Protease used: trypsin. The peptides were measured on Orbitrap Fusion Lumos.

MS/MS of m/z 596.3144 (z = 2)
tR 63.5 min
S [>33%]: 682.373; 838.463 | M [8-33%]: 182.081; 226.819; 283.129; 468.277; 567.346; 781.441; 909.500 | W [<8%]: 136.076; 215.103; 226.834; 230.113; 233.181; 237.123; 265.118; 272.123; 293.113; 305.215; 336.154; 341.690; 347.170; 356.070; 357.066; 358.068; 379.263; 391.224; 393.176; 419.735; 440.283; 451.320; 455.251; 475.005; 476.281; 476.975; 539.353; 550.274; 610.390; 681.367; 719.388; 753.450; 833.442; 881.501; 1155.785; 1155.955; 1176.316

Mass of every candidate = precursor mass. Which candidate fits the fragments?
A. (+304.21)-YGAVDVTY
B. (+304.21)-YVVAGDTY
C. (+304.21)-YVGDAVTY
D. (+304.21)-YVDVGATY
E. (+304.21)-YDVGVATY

Option D. The counts of b and y ions that match are 4 for A, 5 for B, 5 for C, 8 for D and 6 for E.

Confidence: 99%
Ions assigned: 182.081: y1 | 283.129: y2 | 468.277: b1 | 567.346: b2 | 682.373: b3 | 781.441: b4 | 838.463: b5 | 909.500: b6 | 265.118: y2-H2O | 336.154: y3-H2O | 393.176: y4-H2O | 440.283: a1 | 539.353: a2 | 753.450: a4 | 881.501: a6 | 215.103: int. VD | 230.113: int. GAT | 272.123: int. DVG | 136.076: immonium Y | 305.215: tag ion